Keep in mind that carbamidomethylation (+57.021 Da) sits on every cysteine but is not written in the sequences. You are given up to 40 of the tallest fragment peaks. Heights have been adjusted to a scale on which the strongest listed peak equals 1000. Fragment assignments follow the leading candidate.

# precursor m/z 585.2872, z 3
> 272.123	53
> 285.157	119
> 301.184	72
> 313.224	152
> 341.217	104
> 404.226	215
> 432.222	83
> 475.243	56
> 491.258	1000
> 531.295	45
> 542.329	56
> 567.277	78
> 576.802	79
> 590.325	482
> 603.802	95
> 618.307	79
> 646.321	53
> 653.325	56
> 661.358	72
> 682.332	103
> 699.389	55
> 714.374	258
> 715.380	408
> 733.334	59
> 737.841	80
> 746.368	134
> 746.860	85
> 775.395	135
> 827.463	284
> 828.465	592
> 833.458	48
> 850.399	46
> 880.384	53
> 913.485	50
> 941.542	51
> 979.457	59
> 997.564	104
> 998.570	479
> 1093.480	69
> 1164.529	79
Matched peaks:
ion	m/z
y4	404.226
y5	491.258
y6	590.325
y7	661.358
y8	775.395
b3	285.157
b4	432.222
b5	531.295
b6	646.321
b8	850.399
b9	979.457
b10	1093.480
b11	1164.529
internal-VDG	272.123
Best candidate: VGQFVDGFENAVSGTAR
Confidence: 99%
PTMs: none
Elemental formula: C76H116N22O26
Precursor error: -1.9 ppm
Intensity explained: 41%
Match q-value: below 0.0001
Order not fixed by the main ion series: V1-Q3, G7-F8, G14-R17

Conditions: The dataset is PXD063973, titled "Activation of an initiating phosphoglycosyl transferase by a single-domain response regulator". Sample organism: Myxococcus xanthus DK 1622. Recorded for this sample: strain: DK1622 background; material: cells. enzyme=trypsin. Setup: Orbitrap Exploris 480, HCD.